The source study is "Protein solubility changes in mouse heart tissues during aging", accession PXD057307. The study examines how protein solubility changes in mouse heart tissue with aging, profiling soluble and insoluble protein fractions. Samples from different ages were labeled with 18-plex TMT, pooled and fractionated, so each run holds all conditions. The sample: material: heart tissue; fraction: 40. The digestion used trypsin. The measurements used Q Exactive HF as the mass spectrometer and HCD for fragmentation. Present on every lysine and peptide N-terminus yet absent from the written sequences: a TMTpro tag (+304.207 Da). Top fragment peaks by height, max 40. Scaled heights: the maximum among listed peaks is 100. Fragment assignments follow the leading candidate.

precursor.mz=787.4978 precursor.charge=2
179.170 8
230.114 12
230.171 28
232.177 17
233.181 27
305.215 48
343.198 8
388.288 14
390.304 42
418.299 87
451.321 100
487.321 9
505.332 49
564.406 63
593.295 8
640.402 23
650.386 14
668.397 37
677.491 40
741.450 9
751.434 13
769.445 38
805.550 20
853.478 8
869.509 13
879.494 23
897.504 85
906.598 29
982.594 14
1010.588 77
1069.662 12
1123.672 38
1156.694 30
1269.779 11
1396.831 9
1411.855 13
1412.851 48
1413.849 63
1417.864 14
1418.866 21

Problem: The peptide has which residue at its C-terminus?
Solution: K, lysine.

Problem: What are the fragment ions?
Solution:
451.321 y1
418.299 b1
897.504 b5
1010.588 b6
564.406 y2
505.332 b2
305.215 tag ion
390.304 a1
677.491 y3
1123.672 b7
769.445 b4
668.397 b3
1156.694 y7
906.598 y5
879.494 b5-18
640.402 a3
805.550 y4
982.594 a6
650.386 b3-18
869.509 a5
751.434 b4-18
1069.662 y6
230.114 TQ internal
487.321 b2-18
741.450 a4
343.198 TQL internal

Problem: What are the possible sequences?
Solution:
- LSYTQLLK (prob. 0.99)

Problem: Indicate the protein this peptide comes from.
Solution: Plectin (Plec, Q9QXS1), residues 3999 to 4006.

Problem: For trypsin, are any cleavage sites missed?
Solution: Missed cleavages: none.